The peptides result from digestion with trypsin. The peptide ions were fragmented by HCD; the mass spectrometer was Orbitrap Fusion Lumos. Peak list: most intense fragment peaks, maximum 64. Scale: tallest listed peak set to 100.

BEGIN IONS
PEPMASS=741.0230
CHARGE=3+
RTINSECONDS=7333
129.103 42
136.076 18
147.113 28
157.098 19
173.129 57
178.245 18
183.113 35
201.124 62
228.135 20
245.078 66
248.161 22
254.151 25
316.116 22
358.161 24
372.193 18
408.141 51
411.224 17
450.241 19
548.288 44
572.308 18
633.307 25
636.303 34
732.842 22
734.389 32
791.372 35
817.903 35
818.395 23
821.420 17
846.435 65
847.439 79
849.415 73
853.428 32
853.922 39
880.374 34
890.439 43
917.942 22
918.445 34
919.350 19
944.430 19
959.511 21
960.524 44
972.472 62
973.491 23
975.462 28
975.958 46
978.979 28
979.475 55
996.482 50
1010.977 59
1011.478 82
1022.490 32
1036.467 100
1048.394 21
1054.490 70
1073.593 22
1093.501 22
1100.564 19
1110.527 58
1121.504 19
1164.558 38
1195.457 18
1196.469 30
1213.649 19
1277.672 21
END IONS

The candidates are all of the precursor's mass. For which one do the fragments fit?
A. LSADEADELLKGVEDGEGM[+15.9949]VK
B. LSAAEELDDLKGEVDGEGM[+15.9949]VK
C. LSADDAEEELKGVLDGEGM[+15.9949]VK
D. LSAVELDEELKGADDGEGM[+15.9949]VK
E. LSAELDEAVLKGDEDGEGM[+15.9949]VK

Best fit: A

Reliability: 0.99
Assignments: 147.113 (y1) | 450.241 (y4) | 636.303 (y6) | 880.374 (y8) | 1036.467 (y10) | 1164.558 (y11) | 817.903 (y15^2) | 853.428 (y16^2) | 917.942 (y17^2) | 975.462 (y18^2) | 1010.977 (y19^2) | 1054.490 (y20^2) | 201.124 (b2) | 944.430 (b9) | 129.103 (y1-H2O) | 572.308 (y6-CH4SO) | 972.472 (y10-CH4SO) | 1100.564 (y11-CH4SO) | 1213.649 (y12-CH4SO) | 821.420 (y16-CH4SO^2) | 978.979 (y19-CH4SO^2) | 1022.490 (y20-CH4SO^2) | 183.113 (b2-H2O) | 254.151 (b3-H2O) | 173.129 (a2) | 316.116 (int(ADE)) | 358.161 (int(DEL)) | 918.445 (y17^2 M+1) | 975.958 (y18^2 M+1) | 979.475 (y19-CH4SO^2 M+1) | 1011.478 (y19^2 M+1)